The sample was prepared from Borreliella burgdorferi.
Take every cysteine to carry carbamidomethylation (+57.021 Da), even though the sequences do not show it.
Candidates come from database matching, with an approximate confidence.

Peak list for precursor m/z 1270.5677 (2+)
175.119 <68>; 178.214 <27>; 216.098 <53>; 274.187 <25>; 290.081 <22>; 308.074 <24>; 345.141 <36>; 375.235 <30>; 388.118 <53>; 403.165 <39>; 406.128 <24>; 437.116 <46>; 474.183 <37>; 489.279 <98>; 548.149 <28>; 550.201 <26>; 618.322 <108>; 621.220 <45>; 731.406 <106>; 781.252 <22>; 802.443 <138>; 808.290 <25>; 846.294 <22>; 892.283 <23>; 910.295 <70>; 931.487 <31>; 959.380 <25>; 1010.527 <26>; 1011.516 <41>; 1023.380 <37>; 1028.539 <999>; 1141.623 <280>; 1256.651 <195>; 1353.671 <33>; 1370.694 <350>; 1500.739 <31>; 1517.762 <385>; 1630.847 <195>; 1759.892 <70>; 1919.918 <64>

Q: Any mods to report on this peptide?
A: Yes, the peptide has oxidation on M5.

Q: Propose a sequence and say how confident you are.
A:
- SQEEM[Oxidation]CELFNDLPEALENTVR (confidence 0.99)

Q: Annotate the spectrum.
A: y9+ = 1028.539 | y13+ = 1517.762 | y12+ = 1370.694 | y10+ = 1141.623 | y11+ = 1256.651 | y14+ = 1630.847 | y7+ = 802.443 | y5+ = 618.322 | y6+ = 731.406 | y4+ = 489.279 | b7+ = 910.295 | y15+ = 1759.892 | y1+ = 175.119 | y16+ = 1919.918 | b2+ = 216.098 | internal-EEM[Oxidation]-H2O = 388.118 | internal-EM[Oxidation]C = 437.116 | b5+ = 621.220 | y9-NH3+ = 1011.516 | internal-CEL = 403.165 | b4+ = 474.183 | b8+ = 1023.380 | b3+ = 345.141 | y12-NH3+ = 1353.671 | y13-NH3+ = 1500.739 | y8+ = 931.487 | y3+ = 375.235 | internal-M[Oxidation]CEL = 550.201 | y9-H2O+ = 1010.527 | b8-CH4SO+ = 959.380 | y2+ = 274.187 | internal-EEM[Oxidation] = 406.128 | internal-M[Oxidation]C = 308.074 | b7-H2O+ = 892.283 | b6+ = 781.252 | b7-CH4SO+ = 846.294 | internal-CE = 290.081

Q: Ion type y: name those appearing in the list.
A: y1, y2, y3, y4, y5, y6, y7, y8, y9, y10, y11, y12, y13, y14, y15 and y16.